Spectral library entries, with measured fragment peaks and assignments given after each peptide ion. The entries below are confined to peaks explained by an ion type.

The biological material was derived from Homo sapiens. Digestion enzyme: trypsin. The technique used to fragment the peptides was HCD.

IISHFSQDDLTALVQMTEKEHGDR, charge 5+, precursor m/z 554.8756
101.072 : 198 [imm. Q] / 102.056 : 101 [imm. E] / 104.054 : 129 [imm. M] / 110.072 : 155 [imm. H] / 120.081 : 394 [imm. F] / 145.097 : 151 [int TA-CO] / 157.134 : 201 [int AL-CO] / 173.093 : 211 [int TA]
175.119 : 457 [y1+] / 185.129 : 168 [int AL] / 199.181 : 636 [a2+] / 200.140 : 139 [int VQ-CO] / 201.124 : 209 [int IS] / 225.099 : 173 [int SH] / 227.176 : 195 [b2+] / 228.135 : 240 [int VQ]
286.176 : 147 [int LTA] / 347.168 : 263 [y3+] / 371.187 : 189 [y6++] / 484.228 : 435 [y4+] / 486.231 : 362 [y8++] / 522.244 : 268 [b9++] / 542.743 : 129 [y9-H2O++] / 551.752 : 644 [y9++]
606.775 : 431 [y10-H2O++] / 607.270 : 1000 [y10-NH3++] / 613.270 : 331 [y5+] / 615.781 : 543 [y10++] / 620.304 : 342 [b11-H2O++] / 629.310 : 153 [b11++] / 655.824 : 106 [b12-H2O++] / 665.316 : 769 [y11++]
721.857 : 404 [y12++] / 741.365 : 295 [y6+] / 757.377 : 409 [y13++] / 807.900 : 346 [y14++] / 870.407 : 178 [y7+] / 971.457 : 401 [y8+] / 1043.483 : 468 [b9+] / 1102.495 : 295 [y9+]
1230.558 : 120 [y10+]
How sure: near certain

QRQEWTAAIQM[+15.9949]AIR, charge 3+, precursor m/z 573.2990
159.092 : 865 [imm. W] / 175.119 : 768 [y1+] / 285.167 : 161 [b2+] / 288.203 : 248 [y2+] / 359.241 : 303 [y3+] / 406.195 : 262 [b6-H2O++] / 415.201 : 189 [b6++] / 441.713 : 134 [b7-H2O++]
442.277 : 367 [y4-CH4SO+] / 506.275 : 337 [y4+] / 514.271 : 146 [a4+] / 542.268 : 840 [b4+] / 570.336 : 1000 [y5-CH4SO+] / 617.307 : 180 [y5-NH3+] / 634.334 : 938 [y5+] / 680.324 : 134 [b11++]
683.420 : 577 [y6-CH4SO+] / 728.347 : 307 [b5+] / 747.420 : 430 [y6+] / 754.459 : 662 [y7-CH4SO+] / 811.387 : 312 [b6-H2O+] / 818.456 : 394 [y7+] / 825.494 : 391 [y8-CH4SO+] / 829.395 : 169 [b6+]
889.493 : 228 [y8+] / 900.433 : 245 [b7+] / 926.539 : 218 [y9-CH4SO+] / 943.476 : 269 [a8+] / 971.470 : 492 [b8+]
How sure: near certain

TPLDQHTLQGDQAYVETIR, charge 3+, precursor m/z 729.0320
110.071 : 69 [imm. H] / 136.075 : 160 [imm. Y] / 171.112 : 149 [a2+] / 175.118 : 79 [y1+] / 187.143 : 98 [int TL-CO] / 197.128 : 62 [int TL-H2O] / 199.107 : 149 [b2+] / 215.138 : 254 [int TL]
301.113 : 113 [int QGD] / 388.187 : 94 [b7-H2O++] / 389.250 : 85 [y3+] / 397.194 : 146 [b7++] / 517.769 : 103 [b9++] / 518.292 : 728 [y4+] / 603.788 : 274 [b11++] / 617.365 : 824 [y5+]
658.810 : 100 [b12-H2O++] / 659.302 : 93 [b12-NH3++] / 667.818 : 305 [b12++] / 694.828 : 131 [b13-NH3++] / 703.339 : 135 [b13++] / 780.426 : 1000 [y6+] / 851.461 : 723 [y7+] / 888.446 : 97 [b8-H2O+]
937.465 : 93 [y16++] / 962.482 : 247 [y8-NH3+] / 979.516 : 251 [y8+] / 993.987 : 100 [y17++] / 1094.552 : 102 [y9+] / 1151.557 : 482 [y10+] / 1206.568 : 127 [b11+] / 1279.609 : 102 [y11+]
1280.621 : 117 [y11+ 13C]
How sure: near certain

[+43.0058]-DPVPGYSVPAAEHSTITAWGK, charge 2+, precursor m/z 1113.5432
129.103 : 40 [y1-H2O+] / 136.076 : 68 [imm. Y] / 155.082 : 102 [int PG] / 159.092 : 32 [imm. W] / 169.134 : 155 [int PV-CO] / 197.129 : 69 [int PV] / 204.135 : 98 [y2+] / 256.093 : 577 [b2+]
284.161 : 39 [int SVP] / 318.145 : 228 [int PGY] / 327.167 : 94 [a3+] / 355.162 : 129 [b3+] / 390.214 : 123 [y3+] / 405.177 : 190 [int PGYS] / 461.250 : 76 [y4+] / 504.246 : 204 [int PGYSV]
514.267 : 37 [int PVPGY] / 562.299 : 106 [y5+] / 684.849 : 150 [y13++] / 776.431 : 37 [y7+] / 777.898 : 37 [y15++] / 863.468 : 72 [y8+] / 927.467 : 65 [y18-H2O++] / 936.469 : 848 [y18++]
1000.523 : 117 [y9+] / 1034.532 : 112 [y20++] / 1129.564 : 52 [y10+] / 1200.609 : 61 [y11+] / 1271.638 : 33 [y12+] / 1350.685 : 53 [y13-H2O+] / 1368.693 : 1000 [y13+] / 1467.758 : 75 [y14+]
1554.795 : 110 [y15+] / 1871.934 : 256 [y18+]
How sure: near certain